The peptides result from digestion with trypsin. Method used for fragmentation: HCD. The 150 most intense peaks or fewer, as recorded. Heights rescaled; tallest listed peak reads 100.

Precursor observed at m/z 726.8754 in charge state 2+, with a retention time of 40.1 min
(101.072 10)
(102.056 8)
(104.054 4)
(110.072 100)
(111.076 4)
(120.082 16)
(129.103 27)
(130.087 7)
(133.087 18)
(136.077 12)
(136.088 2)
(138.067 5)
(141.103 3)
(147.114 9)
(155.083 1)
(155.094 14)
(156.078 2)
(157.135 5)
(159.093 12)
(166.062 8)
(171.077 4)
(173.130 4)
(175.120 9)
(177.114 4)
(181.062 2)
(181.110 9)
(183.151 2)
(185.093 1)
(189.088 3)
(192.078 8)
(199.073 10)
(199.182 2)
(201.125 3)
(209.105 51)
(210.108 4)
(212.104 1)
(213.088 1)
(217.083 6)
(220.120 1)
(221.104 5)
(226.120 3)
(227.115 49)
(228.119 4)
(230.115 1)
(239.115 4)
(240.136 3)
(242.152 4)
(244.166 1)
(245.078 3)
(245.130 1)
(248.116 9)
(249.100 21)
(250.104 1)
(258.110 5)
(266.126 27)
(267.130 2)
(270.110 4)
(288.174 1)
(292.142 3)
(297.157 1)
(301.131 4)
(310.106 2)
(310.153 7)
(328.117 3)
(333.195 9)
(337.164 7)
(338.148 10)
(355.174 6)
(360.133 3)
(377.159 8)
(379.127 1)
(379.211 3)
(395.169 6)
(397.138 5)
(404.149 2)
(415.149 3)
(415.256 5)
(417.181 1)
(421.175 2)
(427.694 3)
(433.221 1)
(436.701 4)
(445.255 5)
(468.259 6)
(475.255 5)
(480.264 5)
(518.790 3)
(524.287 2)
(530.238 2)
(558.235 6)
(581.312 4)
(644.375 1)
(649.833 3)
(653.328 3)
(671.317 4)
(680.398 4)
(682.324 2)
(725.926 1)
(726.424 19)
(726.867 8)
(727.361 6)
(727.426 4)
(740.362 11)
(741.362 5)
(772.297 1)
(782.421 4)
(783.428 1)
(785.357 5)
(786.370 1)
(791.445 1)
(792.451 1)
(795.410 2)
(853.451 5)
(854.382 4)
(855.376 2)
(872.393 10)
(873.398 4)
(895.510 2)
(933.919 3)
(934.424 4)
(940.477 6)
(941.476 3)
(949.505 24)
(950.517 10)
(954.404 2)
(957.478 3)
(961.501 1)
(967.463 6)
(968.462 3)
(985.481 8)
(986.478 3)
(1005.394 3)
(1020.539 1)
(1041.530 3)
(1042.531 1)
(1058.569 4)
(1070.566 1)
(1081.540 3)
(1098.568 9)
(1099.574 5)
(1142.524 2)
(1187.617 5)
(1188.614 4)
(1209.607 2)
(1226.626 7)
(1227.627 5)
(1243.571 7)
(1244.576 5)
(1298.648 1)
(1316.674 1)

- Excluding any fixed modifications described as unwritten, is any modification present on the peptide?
  Nope.

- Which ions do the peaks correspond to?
  227.115: y2 +HA
355.174: y3 +Q
468.259: y4 +L
782.421: y7 +NSI
895.510: y8 +L
1058.569: y9 +Y
1187.617: y10 +E
266.126: b2 +HQ
395.169: b3 +E
558.235: b4 +Y
671.317: b5 +L
785.357: b6 +N
872.393: b7 +S
436.701: b7²⁺
985.481: b8 +I
1098.568: b9 +L
1226.626: b10 +Q
209.105: y2-H2O
337.164: y3-H2O
338.148: y3-NH3
1298.648: y11-NH3
649.833: y11-NH3²⁺
248.116: b2-H2O
249.100: b2-NH3
377.159: b3-H2O
854.382: b7-H2O
427.694: b7-H2O²⁺
967.463: b8-H2O
1081.540: b9-NH3
1209.607: b10-NH3
530.238: a4
957.478: a8
1070.566: a9
726.867: parent²⁺
173.130: int SI-CO
201.125: int SI
230.115: int QE-CO
242.152: int LQ
258.110: int QE
379.211: int LQH
421.175: int QEY
101.072: imm(Q)
102.056: imm(E)
110.072: imm(H)
136.077: imm(Y)
111.076: imm(H) isotope
210.108: y2-H2O isotope
228.119: y2 isotope
250.104: b2-NH3 isotope
267.130: b2 isotope
783.428: y7 isotope
873.398: b7 isotope
968.462: b8-H2O isotope
986.478: b8 isotope
1099.574: b9 isotope
1188.614: y10 isotope
1227.627: b10 isotope

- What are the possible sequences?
  HQEYLNSILQHA (secure)